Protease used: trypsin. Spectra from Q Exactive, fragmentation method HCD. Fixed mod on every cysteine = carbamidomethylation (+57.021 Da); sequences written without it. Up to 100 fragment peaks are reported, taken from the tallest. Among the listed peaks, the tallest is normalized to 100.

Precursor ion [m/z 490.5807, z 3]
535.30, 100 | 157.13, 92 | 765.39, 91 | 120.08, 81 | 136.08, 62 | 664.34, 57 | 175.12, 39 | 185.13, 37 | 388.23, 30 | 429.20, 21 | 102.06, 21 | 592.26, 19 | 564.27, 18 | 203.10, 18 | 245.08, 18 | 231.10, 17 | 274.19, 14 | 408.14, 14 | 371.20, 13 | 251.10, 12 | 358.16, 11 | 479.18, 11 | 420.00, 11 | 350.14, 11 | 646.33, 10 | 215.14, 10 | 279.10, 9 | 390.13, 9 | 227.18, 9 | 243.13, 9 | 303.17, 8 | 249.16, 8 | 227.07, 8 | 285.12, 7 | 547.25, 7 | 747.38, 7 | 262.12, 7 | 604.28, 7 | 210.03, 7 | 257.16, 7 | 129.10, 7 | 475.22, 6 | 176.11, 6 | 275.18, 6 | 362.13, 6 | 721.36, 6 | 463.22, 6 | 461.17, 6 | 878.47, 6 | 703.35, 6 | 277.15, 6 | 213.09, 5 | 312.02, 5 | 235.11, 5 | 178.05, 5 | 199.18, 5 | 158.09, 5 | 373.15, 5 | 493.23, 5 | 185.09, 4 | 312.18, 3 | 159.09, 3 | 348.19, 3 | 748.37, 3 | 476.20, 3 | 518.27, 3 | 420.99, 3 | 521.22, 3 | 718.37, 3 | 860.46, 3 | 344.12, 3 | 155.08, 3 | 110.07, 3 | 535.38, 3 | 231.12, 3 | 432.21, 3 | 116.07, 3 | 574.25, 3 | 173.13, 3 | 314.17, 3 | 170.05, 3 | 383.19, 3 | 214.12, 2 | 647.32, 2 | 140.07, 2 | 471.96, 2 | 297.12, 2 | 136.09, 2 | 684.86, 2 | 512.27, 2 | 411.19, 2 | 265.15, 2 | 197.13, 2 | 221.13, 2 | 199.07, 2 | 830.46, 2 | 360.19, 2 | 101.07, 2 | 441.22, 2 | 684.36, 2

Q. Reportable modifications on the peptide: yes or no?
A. No reportable modification.

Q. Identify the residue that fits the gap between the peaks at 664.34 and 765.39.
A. For a gap of 101.05, the match is threonine (T), with residue mass 101.05.

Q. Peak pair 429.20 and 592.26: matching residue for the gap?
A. It works out to 163.06, which fits tyrosine (Y) (residue mass 163.06).

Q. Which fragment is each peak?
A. 102.06 Imm-E; 120.08 Imm-F; 136.08 Imm-Y; 157.13 a2; 158.09 y1-NH3; 175.12 y1; 185.13 b2; 197.13 internal-IT-H2O; 214.12 internal-NV; 215.14 internal-IT; 227.07 internal-ED-H2O; 243.13 internal-LE; 245.08 internal-ED; 249.16 internal-YI-CO; 251.10 internal-DY-CO; 257.16 y2-NH3; 262.12 internal-FN; 274.19 y2; 277.15 internal-YI; 279.10 internal-DY; 314.17 b3; 358.16 internal-LED; 371.20 y3-NH3; 388.23 y3; 390.13 internal-EDY-H2O; 408.14 internal-EDY; 411.19 b4-H2O; 429.20 b4; 493.23 internal-DYIT; 512.27 y8-H2O(2+); 518.27 y4-NH3; 521.22 internal-LEDY; 535.30 y4; 564.27 a5; 574.25 b5-H2O; 592.26 b5; 646.33 y5-H2O; 647.32 y5-NH3; 664.34 y5; 747.38 y6-H2O; 765.39 y6; 860.46 y7-H2O; 878.47 y7

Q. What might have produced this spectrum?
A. ALEDYITEFNVR
ID confidence: 99%

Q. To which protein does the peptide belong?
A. Complement component C9 (C9, A0ABI8A5A3), residues 502 to 513.

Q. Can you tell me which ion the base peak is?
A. That's y4 at m/z 535.30, in other words the last 4 residues (FNVR), charge 1+.

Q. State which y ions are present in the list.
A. y1, y2, y3, y4, y5, y6 and y7.